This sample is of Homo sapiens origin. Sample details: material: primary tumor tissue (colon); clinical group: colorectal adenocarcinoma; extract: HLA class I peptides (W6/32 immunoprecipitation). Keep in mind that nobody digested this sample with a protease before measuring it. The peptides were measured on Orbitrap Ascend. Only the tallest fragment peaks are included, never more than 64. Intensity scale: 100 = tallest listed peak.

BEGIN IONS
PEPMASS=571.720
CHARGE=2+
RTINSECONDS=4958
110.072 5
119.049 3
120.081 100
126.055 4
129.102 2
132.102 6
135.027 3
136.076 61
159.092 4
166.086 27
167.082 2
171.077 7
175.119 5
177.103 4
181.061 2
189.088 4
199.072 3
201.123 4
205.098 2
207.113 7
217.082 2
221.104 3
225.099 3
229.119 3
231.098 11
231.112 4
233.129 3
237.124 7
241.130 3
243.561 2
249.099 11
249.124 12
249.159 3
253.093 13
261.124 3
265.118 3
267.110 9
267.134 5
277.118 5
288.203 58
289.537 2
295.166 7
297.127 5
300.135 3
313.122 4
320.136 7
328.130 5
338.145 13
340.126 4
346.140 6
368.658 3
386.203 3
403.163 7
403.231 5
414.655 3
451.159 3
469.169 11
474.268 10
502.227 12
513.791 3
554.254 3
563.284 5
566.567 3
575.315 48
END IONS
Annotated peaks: 110.072 (immonium H) | 120.081 (immonium F) | 166.086 (y1) | 249.099 (b2-H2O) | 267.110 (b2) | 297.127 (y2) | 320.136 (b3-H2O) | 338.145 (b3) | 414.655 (b7-H2O 2+)
Candidates:
1) EHAM[Oxidation]ETMMF (prob. 45%)
2) EHAMETM[Oxidation]MF (prob. 35%)
3) EHAMETMM[Oxidation]F (prob. 10%)
Positional isomers that this scan does not fully resolve.
From protein: Protein S100-A10 (S100A10, P60903)
Species: Homo sapiens
Precursor neutral mass: 1141.425 Da